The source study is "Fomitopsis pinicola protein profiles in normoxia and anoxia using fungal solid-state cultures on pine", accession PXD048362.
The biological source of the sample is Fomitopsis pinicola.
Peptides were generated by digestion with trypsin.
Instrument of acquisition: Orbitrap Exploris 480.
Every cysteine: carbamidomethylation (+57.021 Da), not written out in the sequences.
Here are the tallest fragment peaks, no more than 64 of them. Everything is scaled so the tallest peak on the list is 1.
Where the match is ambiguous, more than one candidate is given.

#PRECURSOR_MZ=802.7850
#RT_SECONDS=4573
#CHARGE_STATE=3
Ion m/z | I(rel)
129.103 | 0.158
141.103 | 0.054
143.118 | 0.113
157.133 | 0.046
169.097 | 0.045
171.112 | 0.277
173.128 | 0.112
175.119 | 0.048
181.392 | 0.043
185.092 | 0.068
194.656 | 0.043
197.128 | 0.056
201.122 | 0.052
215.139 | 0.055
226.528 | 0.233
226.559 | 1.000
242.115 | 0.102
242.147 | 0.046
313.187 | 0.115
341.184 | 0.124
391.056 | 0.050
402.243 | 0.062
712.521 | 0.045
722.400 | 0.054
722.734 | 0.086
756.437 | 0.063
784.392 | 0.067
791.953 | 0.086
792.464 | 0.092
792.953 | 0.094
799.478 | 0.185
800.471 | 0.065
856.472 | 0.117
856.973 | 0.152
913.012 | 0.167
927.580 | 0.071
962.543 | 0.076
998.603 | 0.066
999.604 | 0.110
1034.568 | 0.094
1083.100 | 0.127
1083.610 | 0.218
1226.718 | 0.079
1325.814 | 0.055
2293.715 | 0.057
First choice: VAAPSGVIEAGEVEVAKGNLLQVR
Confidence: 0.99
Other contenders: none close
Mass error: +2.2 ppm
Cleavages seen: 15 of 23
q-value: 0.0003
From protein: Autophagy-related protein 3 (FOMPIDRAFT_1021827, S8EHH8)
Residues: 189-212
Observed mass: 2405.333 Da
Order taken from the database: V1-A2, S5-G6, G11-E12, E14-V15, G18-L21, Q22-V23
Peak labels:
a2+ 143.12
b2+ 171.11
y1+ 175.12
int. PSG 242.12
b3+ 242.15
int. PSGV 341.18
y3+ 402.24
y21+++ 722.40
y21+++ iso1 722.73
y14++ 756.44
y15++ 791.95
y7+ 799.48
y16++ 856.47
y16++ iso1 856.97
y17++ 913.01
y8+ 927.58
y18++ 962.54
y9+ 998.60
y20++ 1034.57
y21++ 1083.10
y21++ iso1 1083.61
y11+ 1226.72
y12+ 1325.81